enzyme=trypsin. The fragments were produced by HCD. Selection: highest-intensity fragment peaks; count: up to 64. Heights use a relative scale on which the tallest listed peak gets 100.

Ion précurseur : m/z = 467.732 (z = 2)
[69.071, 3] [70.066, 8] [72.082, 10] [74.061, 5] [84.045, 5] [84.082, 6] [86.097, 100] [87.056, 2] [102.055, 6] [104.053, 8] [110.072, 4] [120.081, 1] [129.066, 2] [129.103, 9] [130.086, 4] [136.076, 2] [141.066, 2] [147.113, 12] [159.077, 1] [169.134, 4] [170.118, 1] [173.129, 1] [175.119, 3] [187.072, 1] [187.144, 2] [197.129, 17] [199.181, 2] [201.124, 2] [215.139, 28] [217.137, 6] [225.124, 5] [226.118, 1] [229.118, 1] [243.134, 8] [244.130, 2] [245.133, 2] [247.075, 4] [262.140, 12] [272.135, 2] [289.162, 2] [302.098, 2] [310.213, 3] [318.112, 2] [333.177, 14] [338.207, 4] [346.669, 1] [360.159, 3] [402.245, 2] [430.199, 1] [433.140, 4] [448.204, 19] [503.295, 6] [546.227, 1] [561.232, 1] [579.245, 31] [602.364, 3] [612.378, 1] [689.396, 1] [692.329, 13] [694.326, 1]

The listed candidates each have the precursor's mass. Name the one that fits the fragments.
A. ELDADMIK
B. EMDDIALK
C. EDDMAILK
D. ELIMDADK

ELIMDADK, option D. Counting the matched b and y ions gives 4 for A, 1 for B, 1 for C and 8 for D.

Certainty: near certain, 99%
Annotation: imm. E-H2O (84.045), imm. K-NH3 (84.082), imm. L/I (86.097), a1 (102.055), imm. M (104.053), y1-H2O (129.103), y1-NH3 (130.086), y1 (147.113), int(DA-CO) (159.077), int(DA) (187.072), a2 (215.139), int(IM-CO) (217.137), b2-H2O (225.124), b2 (243.134), y2-H2O (244.130), int(IM) (245.133), int(MD) (247.075), y2 (262.140), int(DAD) (302.098), int(MDA) (318.112), y3 (333.177), b3-H2O (338.207), y6++ (346.669), int(IMD) (360.159), int(MDAD) (433.140), y4 (448.204), y5-H2O (561.232), y5 (579.245), y6 (692.329)